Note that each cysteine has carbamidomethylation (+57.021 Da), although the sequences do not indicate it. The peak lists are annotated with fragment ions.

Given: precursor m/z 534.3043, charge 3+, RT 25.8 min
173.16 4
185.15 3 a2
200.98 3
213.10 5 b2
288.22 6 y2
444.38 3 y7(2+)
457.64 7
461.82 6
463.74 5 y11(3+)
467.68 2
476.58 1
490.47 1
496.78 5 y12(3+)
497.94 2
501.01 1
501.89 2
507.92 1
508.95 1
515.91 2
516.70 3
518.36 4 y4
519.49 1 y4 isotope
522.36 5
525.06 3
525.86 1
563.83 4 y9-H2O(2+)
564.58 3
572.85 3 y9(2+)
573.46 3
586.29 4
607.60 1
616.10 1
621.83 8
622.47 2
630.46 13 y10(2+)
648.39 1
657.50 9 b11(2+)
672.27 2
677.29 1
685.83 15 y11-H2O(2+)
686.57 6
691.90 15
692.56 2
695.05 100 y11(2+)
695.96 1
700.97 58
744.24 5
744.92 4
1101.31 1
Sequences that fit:
1. LVEDQEKLKTELR, 99%
PTMs: none | Elemental formula: C69H121N19O24 | Calculated mass: 1599.8832 Da | Intensity explained: 52% | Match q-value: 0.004 | Measured neutral mass: 1599.891 Da | Order not fixed by the main ion series: Q5-E6, K7-K9, T10-E11, L12-R13

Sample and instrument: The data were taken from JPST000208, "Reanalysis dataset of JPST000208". Material from Homo sapiens was analysed. Recorded for this sample: material: cultured cells; health: colorectal cancer; mixed cell lines: SW480 (non-metastatic) and SW620 (metastatic). Digestion was done with trypsin. The spectra were recorded on LTQ Orbitrap Velos. Fragment masses are of low resolution, good to about 0.5 m/z.